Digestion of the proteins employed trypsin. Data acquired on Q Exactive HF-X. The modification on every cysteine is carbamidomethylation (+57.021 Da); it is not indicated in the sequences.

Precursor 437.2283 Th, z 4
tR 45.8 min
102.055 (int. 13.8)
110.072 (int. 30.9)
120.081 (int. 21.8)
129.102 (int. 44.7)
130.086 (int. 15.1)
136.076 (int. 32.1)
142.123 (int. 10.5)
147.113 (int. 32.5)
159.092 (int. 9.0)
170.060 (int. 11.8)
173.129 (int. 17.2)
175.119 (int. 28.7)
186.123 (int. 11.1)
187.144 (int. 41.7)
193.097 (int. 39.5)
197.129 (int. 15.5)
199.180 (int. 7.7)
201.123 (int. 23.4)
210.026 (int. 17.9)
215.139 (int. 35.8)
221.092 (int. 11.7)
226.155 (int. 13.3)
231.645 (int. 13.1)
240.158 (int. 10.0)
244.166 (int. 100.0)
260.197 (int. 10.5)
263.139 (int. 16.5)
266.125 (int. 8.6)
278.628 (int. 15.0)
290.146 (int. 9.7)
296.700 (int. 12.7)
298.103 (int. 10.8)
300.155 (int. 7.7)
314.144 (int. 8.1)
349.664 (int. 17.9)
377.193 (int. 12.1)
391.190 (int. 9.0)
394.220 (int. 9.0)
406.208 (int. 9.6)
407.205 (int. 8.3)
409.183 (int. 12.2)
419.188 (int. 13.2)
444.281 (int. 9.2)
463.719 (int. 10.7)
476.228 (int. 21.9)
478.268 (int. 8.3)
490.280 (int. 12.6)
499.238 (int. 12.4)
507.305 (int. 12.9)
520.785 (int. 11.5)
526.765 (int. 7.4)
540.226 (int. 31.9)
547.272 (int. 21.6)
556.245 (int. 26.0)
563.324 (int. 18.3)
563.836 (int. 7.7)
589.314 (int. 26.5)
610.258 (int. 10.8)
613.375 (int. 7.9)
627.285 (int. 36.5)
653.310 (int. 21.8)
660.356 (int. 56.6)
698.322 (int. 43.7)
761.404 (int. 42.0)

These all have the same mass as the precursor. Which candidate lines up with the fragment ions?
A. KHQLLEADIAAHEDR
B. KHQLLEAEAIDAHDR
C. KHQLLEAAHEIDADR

Candidate A. Matched b and y ion counts: 14 for A, 7 for B and 6 for C.

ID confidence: confident, 99%
Fragment annotation:
102.055 immonium E
110.072 immonium H
175.119 y1
278.628 y4++
290.146 y2
300.155 internal ADI
314.144 y5++
349.664 y6++
377.193 b3-NH3
394.220 b3
406.208 y7++
409.183 internal AAHE
419.188 y3
463.719 y8++
490.280 b4-NH3
499.238 y9++
507.305 b4
556.245 y4
610.258 y5-NH3
627.285 y5
698.322 y6